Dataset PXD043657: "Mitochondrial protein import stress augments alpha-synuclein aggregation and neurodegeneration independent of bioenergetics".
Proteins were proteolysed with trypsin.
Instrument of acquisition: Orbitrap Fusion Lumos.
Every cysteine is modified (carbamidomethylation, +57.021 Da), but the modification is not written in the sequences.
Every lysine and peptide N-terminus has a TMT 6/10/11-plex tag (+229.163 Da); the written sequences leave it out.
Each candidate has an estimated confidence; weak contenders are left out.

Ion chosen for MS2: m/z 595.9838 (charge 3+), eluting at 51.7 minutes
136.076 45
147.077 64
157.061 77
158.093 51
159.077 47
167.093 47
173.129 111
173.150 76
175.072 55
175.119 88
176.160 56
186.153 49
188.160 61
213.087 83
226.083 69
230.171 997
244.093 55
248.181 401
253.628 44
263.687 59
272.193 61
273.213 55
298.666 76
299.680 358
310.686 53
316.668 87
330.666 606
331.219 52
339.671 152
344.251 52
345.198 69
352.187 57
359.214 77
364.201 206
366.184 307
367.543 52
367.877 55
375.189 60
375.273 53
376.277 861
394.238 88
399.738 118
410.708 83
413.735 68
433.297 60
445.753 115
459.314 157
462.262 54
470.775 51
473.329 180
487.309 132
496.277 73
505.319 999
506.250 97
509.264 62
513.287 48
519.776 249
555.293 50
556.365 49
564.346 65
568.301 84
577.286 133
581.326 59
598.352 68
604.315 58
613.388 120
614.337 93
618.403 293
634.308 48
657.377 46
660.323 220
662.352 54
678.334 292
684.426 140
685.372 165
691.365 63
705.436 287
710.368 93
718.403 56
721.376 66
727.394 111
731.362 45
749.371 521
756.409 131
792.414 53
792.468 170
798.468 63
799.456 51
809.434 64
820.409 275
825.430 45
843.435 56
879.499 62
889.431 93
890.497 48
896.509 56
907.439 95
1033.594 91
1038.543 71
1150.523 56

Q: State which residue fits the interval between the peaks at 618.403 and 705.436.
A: Taking the difference yields 87.033, in agreement with serine (S), residue mass 87.032.

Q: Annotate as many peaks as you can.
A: y1 at 376.277; y2 at 505.319; y3 at 618.403; y4 at 705.436; y5 at 792.468; y6 at 879.499; b1 at 359.214; b2 at 506.250; b3 at 577.286; b4 at 678.334; b5 at 749.371; b6 at 820.409; b7 at 907.439; y2-H2O at 487.309; b3-CH4SO at 513.287; b4-CH4SO at 614.337; b4-H2O at 660.323; b5-CH4SO at 685.372; b5-H2O at 731.362; b6-CH4SO at 756.409; b7-H2O at 889.431; b10-H2O at 1150.523; a1 at 331.219; a5 at 721.376; a6 at 792.414; internal-SSSL at 375.189; intact tag at 230.171

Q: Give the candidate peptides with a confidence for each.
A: EM(+15.99)ATAASSSSLEK
Est. probability: 0.99

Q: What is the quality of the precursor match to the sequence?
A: m/z (calc) = 595.9817; error = +3.6 ppm.